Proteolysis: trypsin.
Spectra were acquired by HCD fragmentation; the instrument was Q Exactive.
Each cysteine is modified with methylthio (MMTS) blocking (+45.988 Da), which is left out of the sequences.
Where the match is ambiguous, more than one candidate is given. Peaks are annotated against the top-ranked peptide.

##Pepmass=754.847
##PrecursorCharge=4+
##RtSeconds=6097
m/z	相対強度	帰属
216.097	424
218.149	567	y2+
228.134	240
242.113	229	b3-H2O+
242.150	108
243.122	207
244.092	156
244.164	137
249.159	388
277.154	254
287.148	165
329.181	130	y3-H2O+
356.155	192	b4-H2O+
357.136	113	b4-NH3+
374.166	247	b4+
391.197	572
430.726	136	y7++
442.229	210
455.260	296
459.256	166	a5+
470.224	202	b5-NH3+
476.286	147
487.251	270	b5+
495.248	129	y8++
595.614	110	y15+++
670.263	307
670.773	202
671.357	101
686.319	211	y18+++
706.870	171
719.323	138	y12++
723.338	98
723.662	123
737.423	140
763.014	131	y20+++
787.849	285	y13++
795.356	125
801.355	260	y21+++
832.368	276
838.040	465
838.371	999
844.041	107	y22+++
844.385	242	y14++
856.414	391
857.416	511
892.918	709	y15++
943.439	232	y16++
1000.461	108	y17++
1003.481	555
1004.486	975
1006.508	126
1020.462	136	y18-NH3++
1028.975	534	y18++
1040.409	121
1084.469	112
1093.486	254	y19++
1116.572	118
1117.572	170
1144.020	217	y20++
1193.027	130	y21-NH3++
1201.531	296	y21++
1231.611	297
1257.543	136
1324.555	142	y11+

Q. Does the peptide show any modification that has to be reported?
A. No reportable modification.

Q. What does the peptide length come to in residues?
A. Residue count: 27.

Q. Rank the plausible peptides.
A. ASTNIQDTEGNTPLHLACDEERVEEAK
Confidence: very strong, 99%
Looks chimeric with: YLNIFGESQPNPK (2+, m/z 753.88): y2+ 244.164, b2+ 277.154, b3+ 391.197, y4+ 455.260, y8+ 856.414, y9+ 1003.481, y10+ 1116.572